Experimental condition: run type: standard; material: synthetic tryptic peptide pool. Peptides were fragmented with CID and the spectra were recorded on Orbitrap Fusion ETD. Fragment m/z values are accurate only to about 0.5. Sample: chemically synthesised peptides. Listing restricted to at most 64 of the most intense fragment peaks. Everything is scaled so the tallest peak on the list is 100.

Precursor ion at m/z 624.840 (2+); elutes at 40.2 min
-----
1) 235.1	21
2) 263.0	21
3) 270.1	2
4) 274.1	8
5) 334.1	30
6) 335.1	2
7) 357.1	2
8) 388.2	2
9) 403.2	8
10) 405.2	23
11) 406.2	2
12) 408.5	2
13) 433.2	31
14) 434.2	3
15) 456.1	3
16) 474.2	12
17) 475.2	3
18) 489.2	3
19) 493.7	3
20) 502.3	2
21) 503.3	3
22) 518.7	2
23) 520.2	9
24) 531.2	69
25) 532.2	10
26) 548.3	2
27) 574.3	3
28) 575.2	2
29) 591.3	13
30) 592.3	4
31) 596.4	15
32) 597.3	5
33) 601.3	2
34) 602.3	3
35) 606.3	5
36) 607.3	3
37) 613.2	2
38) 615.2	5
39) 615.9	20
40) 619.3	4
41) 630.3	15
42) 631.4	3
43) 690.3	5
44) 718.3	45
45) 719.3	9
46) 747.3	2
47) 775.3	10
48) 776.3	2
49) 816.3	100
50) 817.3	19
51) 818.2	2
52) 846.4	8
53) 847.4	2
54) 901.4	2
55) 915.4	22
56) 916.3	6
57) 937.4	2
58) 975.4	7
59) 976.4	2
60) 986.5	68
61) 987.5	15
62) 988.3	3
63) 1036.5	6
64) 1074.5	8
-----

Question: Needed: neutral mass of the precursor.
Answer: 1247.665 Da, obtained as 2 × (m/z − 1.00728).

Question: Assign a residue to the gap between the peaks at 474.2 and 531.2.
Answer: The difference is 57.0, which corresponds to glycine (G), residue mass 57.0.

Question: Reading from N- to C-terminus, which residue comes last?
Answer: Residue: arginine (R).

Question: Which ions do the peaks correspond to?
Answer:
mz,ion
274.1,y2 +VR
403.2,y3 +E
474.2,y4 +A
531.2,y5 +G
630.3,y6 +V
816.3,y7 +W
915.4,y8 +V
986.5,y9 +A
493.7,y9++
263.0,b2 +YV
334.1,b3 +A
433.2,b4 +V
619.3,b5 +W
718.3,b6 +V
775.3,b7 +G
846.4,b8 +A
975.4,b9 +E
1074.5,b10 +V
456.1,y4-H2O
601.3,b5-H2O
602.3,b5-NH3
235.1,a2
405.2,a4
591.3,a5
690.3,a6
615.9,prec-H2O++
434.2,b4 isotope
475.2,y4 isotope
532.2,y5 isotope
631.4,y6 isotope
719.3,b6 isotope
776.3,b7 isotope
817.3,y7 isotope
847.4,b8 isotope
916.3,y8 isotope
976.4,b9 isotope
987.5,y9 isotope

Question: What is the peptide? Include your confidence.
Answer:
1) YVAVWVGAEVR (99%)

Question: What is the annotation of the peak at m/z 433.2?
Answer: The peak at m/z 433.2 comes from b4, that is, the first 4 residues (YVAV), charge 1+.

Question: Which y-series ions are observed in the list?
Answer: y2, y3, y4, y5, y6, y7, y8 and y9.